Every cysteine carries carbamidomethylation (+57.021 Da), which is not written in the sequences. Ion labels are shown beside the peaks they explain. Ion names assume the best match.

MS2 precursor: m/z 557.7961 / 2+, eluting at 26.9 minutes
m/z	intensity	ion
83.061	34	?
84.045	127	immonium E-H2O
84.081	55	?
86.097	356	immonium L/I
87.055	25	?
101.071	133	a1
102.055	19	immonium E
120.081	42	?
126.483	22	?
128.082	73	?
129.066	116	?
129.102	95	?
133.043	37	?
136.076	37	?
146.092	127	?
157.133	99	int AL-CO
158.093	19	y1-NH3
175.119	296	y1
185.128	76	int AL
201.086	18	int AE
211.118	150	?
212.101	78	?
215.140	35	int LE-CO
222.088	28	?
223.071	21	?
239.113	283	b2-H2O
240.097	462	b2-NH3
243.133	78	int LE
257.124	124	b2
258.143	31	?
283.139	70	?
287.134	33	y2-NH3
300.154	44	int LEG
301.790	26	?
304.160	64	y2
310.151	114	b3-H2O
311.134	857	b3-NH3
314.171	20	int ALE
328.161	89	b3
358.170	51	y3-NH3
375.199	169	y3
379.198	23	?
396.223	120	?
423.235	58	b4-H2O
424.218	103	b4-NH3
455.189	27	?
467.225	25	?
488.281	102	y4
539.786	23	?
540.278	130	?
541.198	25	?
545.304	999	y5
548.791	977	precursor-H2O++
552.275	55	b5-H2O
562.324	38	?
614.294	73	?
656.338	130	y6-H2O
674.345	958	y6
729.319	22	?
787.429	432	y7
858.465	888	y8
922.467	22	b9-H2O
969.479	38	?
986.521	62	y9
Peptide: QQALEGLAER (0.99)
Matched intensity: 84%
Backbone bonds with an ion: 9 of 9
Protein match: non-specific serine/threonine protein kinase (SMACR_05230, A0A8S8ZWP9)
Precursor neutral mass: 1113.578 Da
Order not shown by the fragments: none

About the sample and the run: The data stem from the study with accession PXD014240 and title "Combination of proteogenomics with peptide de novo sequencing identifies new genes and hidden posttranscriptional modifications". Organism: Sordaria macrospora. Recorded for this sample: strain: R19027 (wild type); genotype: wild type; genome: PRJNA391581; material: mycelium; time: 7 days; medium: BMM liquid medium; method: trypsin digestion, pH 8. The enzyme used for digestion was trypsin.